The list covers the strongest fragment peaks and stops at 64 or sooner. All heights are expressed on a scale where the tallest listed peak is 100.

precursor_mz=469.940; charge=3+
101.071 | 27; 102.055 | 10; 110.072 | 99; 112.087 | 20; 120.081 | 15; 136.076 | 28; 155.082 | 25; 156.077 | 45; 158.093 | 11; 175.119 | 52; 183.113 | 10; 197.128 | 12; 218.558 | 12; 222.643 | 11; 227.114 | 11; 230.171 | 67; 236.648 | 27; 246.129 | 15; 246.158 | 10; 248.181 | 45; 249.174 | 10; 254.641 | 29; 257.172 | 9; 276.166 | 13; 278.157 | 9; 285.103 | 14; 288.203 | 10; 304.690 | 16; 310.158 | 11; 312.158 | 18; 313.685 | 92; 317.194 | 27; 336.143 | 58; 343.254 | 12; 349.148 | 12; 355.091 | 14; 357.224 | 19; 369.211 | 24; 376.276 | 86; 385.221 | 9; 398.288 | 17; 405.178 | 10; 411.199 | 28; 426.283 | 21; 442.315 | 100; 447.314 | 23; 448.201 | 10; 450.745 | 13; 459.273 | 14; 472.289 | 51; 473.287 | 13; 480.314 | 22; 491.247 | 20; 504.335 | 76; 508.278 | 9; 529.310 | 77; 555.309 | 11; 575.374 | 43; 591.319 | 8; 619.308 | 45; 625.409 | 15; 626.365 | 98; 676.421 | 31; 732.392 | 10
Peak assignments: 101.071 (immonium Q); 230.171 (tag ion); 376.276 (y1); 447.314 (y2); 491.247 (b2); 504.335 (y3); 555.309 (b3-CH4SO); 575.374 (y4); 591.319 (a3); 619.308 (b3); 676.421 (y5); 732.392 (b4)
Sequence: [TMT6plex]-NM[Oxidation]QLTAGAK[TMT6plex] (confident)
Modified residues: a TMT 6/10/11-plex tag on the N-terminus, oxidation on M2 and a TMT 6/10/11-plex tag on K9; Elemental formula: C54[13C]8H108N14[15N]2O18S; Bond coverage: 7 of 8; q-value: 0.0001; Observed mass: 1406.798 Da; Order not shown by the fragments: N1-M2

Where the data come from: Species: Rattus norvegicus. Experimental condition: material: adenohypophysis; multiplexed conditions: negative control and GnRH (gonadorelin) treated. Peptides were generated by digestion with trypsin. Instrument used: Q Exactive HF. Fragmentation used: HCD.